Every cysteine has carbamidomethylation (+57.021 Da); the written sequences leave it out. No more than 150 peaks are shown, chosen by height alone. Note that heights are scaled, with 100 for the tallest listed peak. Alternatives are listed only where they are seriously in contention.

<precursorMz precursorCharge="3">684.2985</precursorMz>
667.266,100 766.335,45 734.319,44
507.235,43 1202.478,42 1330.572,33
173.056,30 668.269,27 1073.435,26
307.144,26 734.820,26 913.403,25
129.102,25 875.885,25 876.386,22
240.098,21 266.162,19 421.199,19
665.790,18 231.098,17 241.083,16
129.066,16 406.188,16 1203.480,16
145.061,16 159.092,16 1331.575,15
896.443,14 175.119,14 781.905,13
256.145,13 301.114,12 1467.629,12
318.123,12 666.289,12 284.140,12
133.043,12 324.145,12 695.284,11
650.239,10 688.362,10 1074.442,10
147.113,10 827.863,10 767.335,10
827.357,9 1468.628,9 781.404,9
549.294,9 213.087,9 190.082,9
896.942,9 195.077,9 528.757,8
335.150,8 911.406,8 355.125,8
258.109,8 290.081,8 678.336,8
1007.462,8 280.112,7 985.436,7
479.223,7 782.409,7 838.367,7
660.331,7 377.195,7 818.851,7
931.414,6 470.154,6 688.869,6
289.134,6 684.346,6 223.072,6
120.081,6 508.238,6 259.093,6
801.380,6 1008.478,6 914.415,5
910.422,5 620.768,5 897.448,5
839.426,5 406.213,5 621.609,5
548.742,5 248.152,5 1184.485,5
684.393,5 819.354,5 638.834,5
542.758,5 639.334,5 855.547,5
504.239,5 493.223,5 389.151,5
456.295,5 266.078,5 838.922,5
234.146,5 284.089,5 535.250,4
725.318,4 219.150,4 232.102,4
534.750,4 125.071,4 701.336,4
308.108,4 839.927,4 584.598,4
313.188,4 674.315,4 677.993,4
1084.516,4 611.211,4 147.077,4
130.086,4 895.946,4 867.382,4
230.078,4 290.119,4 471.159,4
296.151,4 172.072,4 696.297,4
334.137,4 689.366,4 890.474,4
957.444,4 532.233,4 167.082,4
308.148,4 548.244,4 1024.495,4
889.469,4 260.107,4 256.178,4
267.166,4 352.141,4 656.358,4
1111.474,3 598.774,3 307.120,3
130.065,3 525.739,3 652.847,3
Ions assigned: 175.12 (y1) | 335.15 (y2) | 406.19 (y3) | 507.24 (y4) | 667.27 (y5) | 334.14 (y5 2+) | 766.34 (y6) | 913.40 (y7) | 1073.44 (y8) | 1202.48 (y9) | 1330.57 (y10) | 665.79 (y10 2+) | 1467.63 (y11) | 734.32 (y11 2+) | 827.36 (y12 2+) | 875.89 (y13 2+) | 173.06 (b1) | 301.11 (b2) | 318.12 (y2-NH3) | 650.24 (y5-NH3) | 725.32 (y11-H2O 2+) | 818.85 (y12-NH3 2+) | 284.09 (b2-NH3) | 145.06 (a1) | 256.15 (internal PW-CO) | 260.11 (internal VC) | 266.16 (internal HK) | 280.11 (internal CF-CO) | 284.14 (internal PW) | 290.08 (internal EC) | 296.15 (internal WH-CO) | 308.11 (internal CF) | 324.15 (internal WH) | 421.20 (internal PWH) | 549.29 (internal PWHK) | 678.34 (internal PWHKE) | 838.37 (internal PWHKEC) | 120.08 (F immonium) | 133.04 (C(cam) immonium) | 159.09 (W immonium) | 267.17 (internal HK iso1) | 508.24 (y4 iso1) | 666.29 (y10 2+ iso1) | 668.27 (y5 iso1) | 734.82 (y11 2+ iso1) | 767.34 (y6 iso1) | 819.35 (y12-NH3 2+ iso1) | 827.86 (y12 2+ iso1) | 876.39 (y13 2+ iso1) | 1074.44 (y8 iso1) | 1203.48 (y9 iso1) | 1331.58 (y10 iso1) | 1468.63 (y11 iso1)
Candidate: [+43.0058]-EQPWHKECFVCTACR
Confidence in the match: high
Close rivals: none found
Mods: carbamylation on the N-terminus
Chemical formula: C86H127N27O26S3
Monoisotopic mass: 2049.8608 Da
Bonds covered: 14 of 14
Source protein: Four and a half LIM domains protein 2 (FHL2, Q14192)
Protein positions: 178-192
Taxon: Homo sapiens
Observed mass: 2049.874 Da
Order taken from the database: none

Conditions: Species of origin: Homo sapiens. The sample: clinical group: histologically normal; time: fetal; material: heart; extract: basic reversed-phase peptide fractionation; method: basic reversed-phase fractionation, LTQ Orbitrap Elite; fraction: 20. The peptides result from digestion with trypsin. Fragmented using HCD.